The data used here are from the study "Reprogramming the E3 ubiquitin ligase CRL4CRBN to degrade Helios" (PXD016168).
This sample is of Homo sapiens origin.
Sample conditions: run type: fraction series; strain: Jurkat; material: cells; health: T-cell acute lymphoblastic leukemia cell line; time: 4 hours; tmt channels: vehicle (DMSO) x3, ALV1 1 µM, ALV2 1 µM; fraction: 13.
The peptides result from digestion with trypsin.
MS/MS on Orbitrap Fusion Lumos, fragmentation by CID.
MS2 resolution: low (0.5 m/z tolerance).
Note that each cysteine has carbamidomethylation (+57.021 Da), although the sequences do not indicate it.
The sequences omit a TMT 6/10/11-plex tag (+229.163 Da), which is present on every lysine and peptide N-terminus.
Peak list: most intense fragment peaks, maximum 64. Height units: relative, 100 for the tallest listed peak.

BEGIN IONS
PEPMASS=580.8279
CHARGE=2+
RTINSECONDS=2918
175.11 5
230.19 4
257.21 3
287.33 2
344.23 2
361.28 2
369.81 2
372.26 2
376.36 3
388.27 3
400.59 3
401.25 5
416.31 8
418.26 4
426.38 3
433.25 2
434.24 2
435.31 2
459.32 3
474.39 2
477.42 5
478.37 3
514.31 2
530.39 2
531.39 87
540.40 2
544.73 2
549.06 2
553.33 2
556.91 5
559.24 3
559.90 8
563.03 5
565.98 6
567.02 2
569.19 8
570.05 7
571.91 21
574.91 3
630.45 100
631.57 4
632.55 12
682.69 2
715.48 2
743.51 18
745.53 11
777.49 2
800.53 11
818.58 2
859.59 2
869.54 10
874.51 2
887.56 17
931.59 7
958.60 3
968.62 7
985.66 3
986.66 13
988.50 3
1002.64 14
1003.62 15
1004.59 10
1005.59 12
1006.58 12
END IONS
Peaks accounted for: y1 +R = 175.11 | y3 +SV = 361.28 | y4 +G = 418.26 | y6 +VL = 630.45 | y7 +D = 745.53 | y8 +E = 874.51 | b2 +GE = 416.31 | b5 +DVL = 743.51 | b6 +G = 800.53 | b7 +S = 887.56 | b8 +V = 986.66 | y4-NH3 = 401.25 | b7-H2O = 869.54 | b8-H2O = 968.62 | a2 = 388.27 | a8 = 958.60 | y5 or b3 = 531.39 | parent-H2O++ = 571.91 | y6 isotope = 631.57
Candidates, best first:
* GEDVLGSVR, almost certain
Modifications: only the fixed ones | Calculated monoisotopic mass: 1159.6400 Da | Precursor error: +1.1 ppm | Species: Homo sapiens | Residues whose order the peaks leave open: V4-L5